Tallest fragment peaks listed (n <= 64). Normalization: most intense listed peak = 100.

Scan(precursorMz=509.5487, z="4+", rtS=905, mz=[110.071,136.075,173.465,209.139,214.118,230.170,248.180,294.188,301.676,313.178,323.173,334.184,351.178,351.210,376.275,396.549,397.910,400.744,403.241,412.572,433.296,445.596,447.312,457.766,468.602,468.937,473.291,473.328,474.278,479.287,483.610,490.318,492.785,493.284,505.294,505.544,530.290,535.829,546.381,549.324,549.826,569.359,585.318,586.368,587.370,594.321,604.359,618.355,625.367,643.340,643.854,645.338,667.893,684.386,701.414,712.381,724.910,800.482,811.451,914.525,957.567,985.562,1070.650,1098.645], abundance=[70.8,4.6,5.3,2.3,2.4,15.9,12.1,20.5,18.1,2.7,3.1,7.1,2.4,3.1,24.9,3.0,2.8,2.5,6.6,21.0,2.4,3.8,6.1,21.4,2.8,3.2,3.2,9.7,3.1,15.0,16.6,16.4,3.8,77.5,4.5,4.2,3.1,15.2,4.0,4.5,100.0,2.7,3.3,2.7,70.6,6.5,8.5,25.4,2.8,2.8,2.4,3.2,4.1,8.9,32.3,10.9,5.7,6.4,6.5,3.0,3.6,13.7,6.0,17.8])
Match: (tmt)-RTDVVNALHVNPNK(tmt) (near certain, 99%)
Modified residues: a TMT 6/10/11-plex tag on the N-terminus and a TMT 6/10/11-plex tag on K14 | Molecular formula: C83[13C]8H153N25[15N]2O25 | Matched intensity: 79% | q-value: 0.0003 | Species: Chaetomium thermophilum | Order not shown by the fragments: R1-D3
Marked peaks: 376.275 [y1] | 490.318 [y2] | 587.370 [y3] | 294.188 [y3^2] | 301.676 [b3^2] | 701.414 [b4] | 351.210 [b4^2] | 800.482 [b5] | 400.744 [b5^2] | 914.525 [b6] | 457.766 [b6^2] | 985.562 [b7] | 493.284 [b7^2] | 1098.645 [b8] | 549.826 [b8^2] | 618.355 [b9^2] | 412.572 [b9^3] | 667.893 [b10^2] | 445.596 [b10^3] | 724.910 [b11^2] | 483.610 [b11^3] | 473.291 [y2-17] | 569.359 [y3-18] | 585.318 [b3-17] | 684.386 [b4-17] | 957.567 [a7] | 1070.650 [a8] | 505.294 [precursor-17^4] | 214.118 [int. VN] | 351.178 [int. HVN] | 110.071 [H immonium] | 230.170 [intact tag] | 505.544 [precursor-17^4 iso1]

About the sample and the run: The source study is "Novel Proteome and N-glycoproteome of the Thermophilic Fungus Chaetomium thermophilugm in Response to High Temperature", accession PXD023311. Biological source: Thermochaetoides thermophila. Sample details: strain: CGMCC 3.17990; material: mycelium; medium: CCM medium; time: 3 days growth; temperature: 30, 50 and 55 °C mixed in one TMT set; fraction: 18. The sample was digested using trypsin. Acquired on Q Exactive Plus with HCD.